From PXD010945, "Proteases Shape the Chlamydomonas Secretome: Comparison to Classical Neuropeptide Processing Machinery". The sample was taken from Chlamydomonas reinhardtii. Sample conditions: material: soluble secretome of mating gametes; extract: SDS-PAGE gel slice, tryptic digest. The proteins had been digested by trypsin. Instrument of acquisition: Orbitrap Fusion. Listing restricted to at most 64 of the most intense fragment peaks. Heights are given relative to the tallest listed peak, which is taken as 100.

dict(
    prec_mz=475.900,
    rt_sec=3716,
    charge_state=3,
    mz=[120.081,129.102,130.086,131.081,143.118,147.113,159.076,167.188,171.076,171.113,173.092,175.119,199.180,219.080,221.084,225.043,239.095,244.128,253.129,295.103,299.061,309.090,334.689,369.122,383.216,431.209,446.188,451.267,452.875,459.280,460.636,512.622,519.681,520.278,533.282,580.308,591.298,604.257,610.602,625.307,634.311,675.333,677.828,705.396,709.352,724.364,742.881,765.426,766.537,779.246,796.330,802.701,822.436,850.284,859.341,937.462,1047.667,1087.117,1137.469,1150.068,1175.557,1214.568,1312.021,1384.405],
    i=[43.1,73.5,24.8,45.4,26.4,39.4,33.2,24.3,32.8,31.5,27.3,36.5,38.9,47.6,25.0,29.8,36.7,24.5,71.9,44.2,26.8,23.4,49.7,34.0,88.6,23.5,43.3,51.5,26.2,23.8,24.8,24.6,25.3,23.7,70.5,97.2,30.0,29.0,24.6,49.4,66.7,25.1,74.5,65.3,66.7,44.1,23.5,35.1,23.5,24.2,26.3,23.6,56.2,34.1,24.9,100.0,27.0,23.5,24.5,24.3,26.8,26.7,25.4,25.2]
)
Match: ASSDKDLEEYIR - 0.99
Modifications: none
Molecular formula: C60H96N16O24
Monoisotopic mass: 1424.6783 Da
Backbone bonds with an ion: 9 of 11
Protein: Fatty acid photodecarboxylase, chloroplastic (FAP, A8JHB7)
Precursor neutral mass: 1424.678 Da
Annotated peaks: 131.08 (a2), 159.08 (b2), 175.12 (y1), 446.19 (internal-SDKD), 451.27 (y3), 533.28 (y8^2+), 580.31 (y4), 604.26 (b6), 625.31 (y10-H2O^2+), 634.31 (y10^2+), 677.83 (y11^2+), 709.35 (y5), 822.44 (y6), 937.46 (y7)